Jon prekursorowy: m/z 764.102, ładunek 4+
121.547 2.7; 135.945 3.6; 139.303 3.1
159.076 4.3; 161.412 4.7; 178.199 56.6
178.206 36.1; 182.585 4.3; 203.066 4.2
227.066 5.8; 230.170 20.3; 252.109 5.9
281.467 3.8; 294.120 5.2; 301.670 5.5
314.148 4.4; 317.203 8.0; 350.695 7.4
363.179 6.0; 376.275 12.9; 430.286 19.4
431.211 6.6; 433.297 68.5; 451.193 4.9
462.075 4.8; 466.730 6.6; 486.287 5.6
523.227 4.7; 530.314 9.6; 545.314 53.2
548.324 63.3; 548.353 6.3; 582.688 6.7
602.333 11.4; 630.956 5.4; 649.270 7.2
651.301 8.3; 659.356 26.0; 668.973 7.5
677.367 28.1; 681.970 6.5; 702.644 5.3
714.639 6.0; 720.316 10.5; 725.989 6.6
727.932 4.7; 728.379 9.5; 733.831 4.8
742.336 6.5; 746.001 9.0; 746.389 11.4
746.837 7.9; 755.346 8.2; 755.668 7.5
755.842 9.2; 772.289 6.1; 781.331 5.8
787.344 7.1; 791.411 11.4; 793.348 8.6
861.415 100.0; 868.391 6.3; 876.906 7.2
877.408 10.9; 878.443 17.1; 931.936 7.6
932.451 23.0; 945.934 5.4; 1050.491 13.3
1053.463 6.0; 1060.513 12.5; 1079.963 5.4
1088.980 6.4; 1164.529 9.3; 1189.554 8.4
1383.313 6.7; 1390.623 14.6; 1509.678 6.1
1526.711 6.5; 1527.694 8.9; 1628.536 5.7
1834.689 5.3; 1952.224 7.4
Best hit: [+229.1629]-SLN[+0.9840]GGSDAQESNHPQHNGDSNEDGK[+229.1629] (near certain, 99%)
PTMs: a TMT 6/10/11-plex tag on the N-terminus, deamidation on N3 and a TMT 6/10/11-plex tag on K25
Theoretical neutral mass: 3052.3760 Da
Share of listed intensity explained: 66%
Bond coverage: 21 of 24
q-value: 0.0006
Protein match: PC4 and SFRS1-interacting protein (Psip1, Q99JF8)
Residues: 475-499
Protein's organism: Mus musculus
Neutral mass: 3052.379 Da
Residues whose order the peaks leave open: S11-N12, P14-Q15, G18-D19
Assigned peaks: y(1) (376.275); y(2) (433.297); y(3) (548.324); y(4) (677.367); y(5) (791.411); y(6) (878.443); y(8) (1050.491); y(9) (1164.529); y(10)(2+) (651.301); y(12) (1526.711); b(1) (317.203); b(2) (430.286); b(3) (545.314); b(4) (602.333); b(5) (659.356); b(6) (746.389); b(7) (861.415); b(8) (932.451); b(9) (1060.513); b(10) (1189.554); b(12) (1390.623); b(13) (1527.694); b(15)(2+) (876.906); b(19)(3+) (725.989); y(3)-H2O (530.314); y(6)-NH3(2+) (431.211); b(6)-H2O (728.379); b(13)-H2O (1509.678); b(13)-H2O(2+) (755.346); b(13)-NH3(2+) (755.842); b(15)-NH3(2+) (868.391); b(19)-NH3(2+) (1079.963); internal SD (203.066); internal NH (252.109); internal HPQ (363.179); internal PQHNGD (649.270); intact tag (230.170); b(15)(2+) iso1 (877.408)

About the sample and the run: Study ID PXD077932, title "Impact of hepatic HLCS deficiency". organism=Mus musculus. Recorded for this sample: run type: fraction series; material: liver; genotype: Hlcs floxed; time: 24 h fasted; tmt mix: eGFP-injected control and iCre-injected Hlcs liver knockout; fraction: 6. Cleaved with trypsin. Spectra from Orbitrap Fusion Lumos, fragmentation method HCD.